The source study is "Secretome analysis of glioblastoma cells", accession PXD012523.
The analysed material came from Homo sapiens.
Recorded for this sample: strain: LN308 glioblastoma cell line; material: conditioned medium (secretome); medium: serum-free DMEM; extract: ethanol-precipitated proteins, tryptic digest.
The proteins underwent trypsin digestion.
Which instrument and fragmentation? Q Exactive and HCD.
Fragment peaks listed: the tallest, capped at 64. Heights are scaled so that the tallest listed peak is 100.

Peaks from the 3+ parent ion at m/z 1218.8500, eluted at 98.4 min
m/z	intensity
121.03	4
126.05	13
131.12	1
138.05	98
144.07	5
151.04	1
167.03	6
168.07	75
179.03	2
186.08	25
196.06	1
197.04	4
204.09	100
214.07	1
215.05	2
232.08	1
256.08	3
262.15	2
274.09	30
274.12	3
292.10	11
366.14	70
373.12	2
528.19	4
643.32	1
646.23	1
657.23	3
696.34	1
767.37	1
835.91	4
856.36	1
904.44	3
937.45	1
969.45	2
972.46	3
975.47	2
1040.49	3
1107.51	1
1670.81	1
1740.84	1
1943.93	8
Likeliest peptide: LC[+57.0215]PDC[+57.0215]PLLAPLN[+1913.6770]DSR, strong
Modified residues: carbamidomethylation on C2, carbamidomethylation on C5 and an N-glycan of composition HexNAc4Hex5NeuAc1 on N12
Mass error: +4.8 ppm
Bonds covered: 6 of 14
Organism: Bos taurus
Measured neutral mass: 3653.528 Da
Order not shown by the fragments: L1-C2, P3-C5, P6-L7, P10-D13, S14-R15
Matched peaks:
262.15  y2
274.12  b2
646.23  b5
856.36  b7
969.45  b8
1040.49  b9
138.05  HexNAc fragment oxonium
144.07  HexNAc fragment oxonium
168.07  HexNAc-2H2O oxonium
186.08  HexNAc-H2O oxonium
204.09  HexNAc oxonium
274.09  NeuAc-H2O oxonium
292.10  NeuAc oxonium
366.14  HexHexNAc oxonium
528.19  Hex2HexNAc oxonium
657.23  HexHexNAcNeuAc oxonium
972.46  Y1 2+
1740.84  Y0
1943.93  Y1
373.12  internal C[+57.0215]PD
696.34  internal PDC[+57.0215]PLL